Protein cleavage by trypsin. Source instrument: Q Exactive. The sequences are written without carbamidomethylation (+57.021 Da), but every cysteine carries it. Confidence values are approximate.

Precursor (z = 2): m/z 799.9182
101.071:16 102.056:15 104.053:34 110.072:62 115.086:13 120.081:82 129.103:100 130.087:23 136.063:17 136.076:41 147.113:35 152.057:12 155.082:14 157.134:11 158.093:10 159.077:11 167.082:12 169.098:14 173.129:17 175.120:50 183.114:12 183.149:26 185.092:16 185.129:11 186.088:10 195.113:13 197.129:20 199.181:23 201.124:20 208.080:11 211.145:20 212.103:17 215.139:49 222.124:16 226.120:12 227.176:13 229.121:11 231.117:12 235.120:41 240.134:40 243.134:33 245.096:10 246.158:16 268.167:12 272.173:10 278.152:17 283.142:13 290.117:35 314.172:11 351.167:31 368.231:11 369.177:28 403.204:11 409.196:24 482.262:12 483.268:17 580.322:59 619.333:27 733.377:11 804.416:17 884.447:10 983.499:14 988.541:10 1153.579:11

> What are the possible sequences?
(pyro)-QKELEAIANPIMMK
Posterior probability: 99%

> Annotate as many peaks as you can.
mz,ion
129.103,y1-H2O
240.134,b2
147.113,y1
104.053,M immonium
351.167,b3-H2O
369.177,b3
619.333,y5
409.196,y3
130.087,y1-NH3
278.152,y2
804.416,y7
101.071,Q immonium
222.124,b2-H2O
102.056,E immonium
283.142,ANP internal
482.262,b4
733.377,y6
314.172,LEA internal
988.541,y9

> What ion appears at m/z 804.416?
m/z 804.416, ion y7, the last 7 residues (ANPIMMK), charge 1+.

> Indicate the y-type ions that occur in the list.
y1, y2, y3, y5, y6, y7 and y9.

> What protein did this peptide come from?
Heat shock 70 kDa protein (hsps-1, Q01233), residues 595 to 608.

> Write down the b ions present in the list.
b2, b3 and b4.